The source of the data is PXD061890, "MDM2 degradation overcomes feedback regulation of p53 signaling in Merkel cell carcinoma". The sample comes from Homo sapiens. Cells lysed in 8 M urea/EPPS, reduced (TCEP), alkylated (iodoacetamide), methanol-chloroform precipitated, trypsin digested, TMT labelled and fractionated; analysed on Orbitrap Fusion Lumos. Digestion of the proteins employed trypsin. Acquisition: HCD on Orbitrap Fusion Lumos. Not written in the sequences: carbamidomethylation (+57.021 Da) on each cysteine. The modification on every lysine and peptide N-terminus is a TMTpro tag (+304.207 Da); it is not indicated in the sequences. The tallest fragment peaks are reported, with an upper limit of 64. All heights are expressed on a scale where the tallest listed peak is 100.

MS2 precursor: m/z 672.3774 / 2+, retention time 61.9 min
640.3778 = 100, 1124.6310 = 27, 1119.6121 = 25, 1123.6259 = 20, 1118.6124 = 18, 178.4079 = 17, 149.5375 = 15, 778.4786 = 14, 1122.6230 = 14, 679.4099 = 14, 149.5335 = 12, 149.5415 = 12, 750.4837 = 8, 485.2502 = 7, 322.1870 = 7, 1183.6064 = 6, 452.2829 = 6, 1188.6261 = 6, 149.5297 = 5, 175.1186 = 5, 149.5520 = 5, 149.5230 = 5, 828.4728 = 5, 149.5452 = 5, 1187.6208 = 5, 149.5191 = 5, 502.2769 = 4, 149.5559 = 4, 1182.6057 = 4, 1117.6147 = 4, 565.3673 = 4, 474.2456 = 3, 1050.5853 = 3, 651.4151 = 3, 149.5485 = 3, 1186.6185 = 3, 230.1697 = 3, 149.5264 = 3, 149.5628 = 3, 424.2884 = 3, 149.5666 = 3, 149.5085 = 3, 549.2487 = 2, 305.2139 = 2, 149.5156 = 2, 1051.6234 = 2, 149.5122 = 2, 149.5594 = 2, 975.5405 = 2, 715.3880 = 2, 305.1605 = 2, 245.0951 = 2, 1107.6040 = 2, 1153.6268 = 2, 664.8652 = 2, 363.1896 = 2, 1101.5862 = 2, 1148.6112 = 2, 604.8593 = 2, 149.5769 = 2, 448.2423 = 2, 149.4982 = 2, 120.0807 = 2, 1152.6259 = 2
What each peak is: 120.0807 immonium F | 175.1186 y1 | 305.1605 y2-NH3 | 305.2139 intact tag | 322.1870 y2 | 424.2884 a1 | 452.2829 b1 | 502.2769 y4-CH4SO | 549.2487 y4-NH3 | 565.3673 b2 | 640.3778 p-CH4SO++ | 651.4151 a3 | 679.4099 b3 | 715.3880 y6-CH4SO | 750.4837 a4 | 778.4786 b4 | 828.4728 y7-CH4SO
Peptide call: FLNVPM[Oxidation]FR (confidence 90%)
Modified residues: oxidation on M6; Calculated monoisotopic mass: 1342.7392 Da; Mass error: +0.8 ppm; Protein match: Exportin-1 (XPO1, O14980); Residues: 254-261